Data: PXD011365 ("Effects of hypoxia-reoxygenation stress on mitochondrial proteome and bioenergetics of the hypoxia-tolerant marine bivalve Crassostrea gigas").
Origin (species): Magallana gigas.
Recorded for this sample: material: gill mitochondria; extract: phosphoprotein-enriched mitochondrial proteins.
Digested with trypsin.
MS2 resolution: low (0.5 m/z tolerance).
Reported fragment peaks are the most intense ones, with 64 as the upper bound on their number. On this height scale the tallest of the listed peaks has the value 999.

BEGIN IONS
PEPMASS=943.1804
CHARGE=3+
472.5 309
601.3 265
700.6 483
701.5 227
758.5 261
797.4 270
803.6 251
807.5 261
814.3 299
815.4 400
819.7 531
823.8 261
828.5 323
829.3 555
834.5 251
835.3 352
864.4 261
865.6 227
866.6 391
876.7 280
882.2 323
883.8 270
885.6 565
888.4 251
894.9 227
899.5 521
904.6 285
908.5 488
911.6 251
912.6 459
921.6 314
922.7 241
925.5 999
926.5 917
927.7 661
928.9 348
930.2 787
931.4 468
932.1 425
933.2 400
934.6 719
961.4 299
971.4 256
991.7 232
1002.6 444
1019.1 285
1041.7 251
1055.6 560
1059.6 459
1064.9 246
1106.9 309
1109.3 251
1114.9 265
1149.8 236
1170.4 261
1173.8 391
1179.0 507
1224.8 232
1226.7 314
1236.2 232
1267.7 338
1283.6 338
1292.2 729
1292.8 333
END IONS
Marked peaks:
  472.5 y4
  601.3 y5
  700.6 y6
  829.3 y7
  930.2 y8
  1059.6 y9
  1236.2 y22^2+
  828.5 b15^2+
  1064.9 b19^2+
  1179.0 b21^2+
  1292.2 b23^2+
  701.5 y6 isotope
  931.4 y8 isotope
First choice: VEKGTVIDIEEEISILETEVEILAR [90%]
Modified residues: none
Formula: C124H211N29O45
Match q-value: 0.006
Observed mass: 2826.519 Da
Residues the ladder does not order: V1-K3, G4-I15, A24-R25